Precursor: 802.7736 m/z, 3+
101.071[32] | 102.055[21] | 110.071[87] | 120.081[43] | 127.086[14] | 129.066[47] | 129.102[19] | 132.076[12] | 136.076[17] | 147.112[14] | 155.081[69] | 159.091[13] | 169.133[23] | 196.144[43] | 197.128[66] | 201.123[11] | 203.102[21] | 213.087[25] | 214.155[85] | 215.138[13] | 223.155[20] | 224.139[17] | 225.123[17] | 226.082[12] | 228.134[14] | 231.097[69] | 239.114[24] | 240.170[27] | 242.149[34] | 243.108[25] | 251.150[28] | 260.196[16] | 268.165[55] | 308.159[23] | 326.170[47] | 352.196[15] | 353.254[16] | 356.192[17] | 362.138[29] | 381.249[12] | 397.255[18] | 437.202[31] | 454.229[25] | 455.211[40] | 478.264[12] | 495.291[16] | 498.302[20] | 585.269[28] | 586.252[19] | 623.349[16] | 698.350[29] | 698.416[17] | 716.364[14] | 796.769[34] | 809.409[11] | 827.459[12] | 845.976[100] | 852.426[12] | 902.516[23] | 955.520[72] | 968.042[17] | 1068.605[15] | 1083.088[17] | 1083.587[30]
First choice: QITEMLPGILNQLGAESLTHLK
Confidence: 0.99
Mods: none; Molecular formula: C106H180N28O33S; Calculated monoisotopic mass: 2405.2988 Da; Precursor error: +0.1 ppm; Intensity explained: 85%; Bond coverage: 12 of 21; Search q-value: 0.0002; From protein: Transcription factor BTF3 (bma-icd-1, A0A0J9XWM6); Position in protein: 96-117; Organism: Brugia malayi; Order not fixed by the main ion series: Q1-I2, T3-E4, P7-Q12, G14-A15, S17-L18
Peak assignments: a1 = 101.07 | E immonium = 102.06 | H immonium = 110.07 | PG-28 internal = 127.09 | GA internal = 129.07 | y1-18 = 129.10 | y1 = 147.11 | PG internal = 155.08 | IT-18 internal = 197.13 | SL internal = 201.12 | TE-28 internal = 203.10 | TE-18 internal = 213.09 | a2 = 214.16 | IT internal = 215.14 | HL-28 internal = 223.16 | b2-18 = 224.14 | b2-17 = 225.12 | LN internal = 228.13 | TE internal = 231.10 | TH internal = 239.11 | b2 = 242.15 | NQ internal = 243.11 | HL internal = 251.15 | y2 = 260.20 | LPG internal = 268.17 | b3-17 = 326.17 | LTH internal = 352.20 | LNQ internal = 356.19 | TEM internal = 362.14 | LPGI internal = 381.25 | y3 = 397.26 | b4-18 = 454.23 | b4-17 = 455.21 | y9^2 = 478.26 | PGILN internal = 495.29 | y4 = 498.30 | b5-18 = 585.27 | b5-17 = 586.25 | PGILNQ internal = 623.35 | b6-18 = 698.35 | y6 = 698.42 | b6 = 716.36 | prec-18^3 = 796.77 | y7 = 827.46 | y16^2 = 845.98 | b8-18 = 852.43 | y17^2 = 902.52 | y9 = 955.52 | y18^2 = 968.04 | y10 = 1068.61 | y20^2 = 1083.09 | y20^2 13C = 1083.59

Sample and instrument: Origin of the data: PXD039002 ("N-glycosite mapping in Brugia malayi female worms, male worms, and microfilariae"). The sample was obtained from Brugia malayi. The sample: material: microfilariae; time: microfilariae; treatment: PNGase F deglycosylation in 18O water; extract: total tryptic peptides (no enrichment). Enzymatic digestion was performed using trypsin. Spectra from Q Exactive, fragmentation method HCD.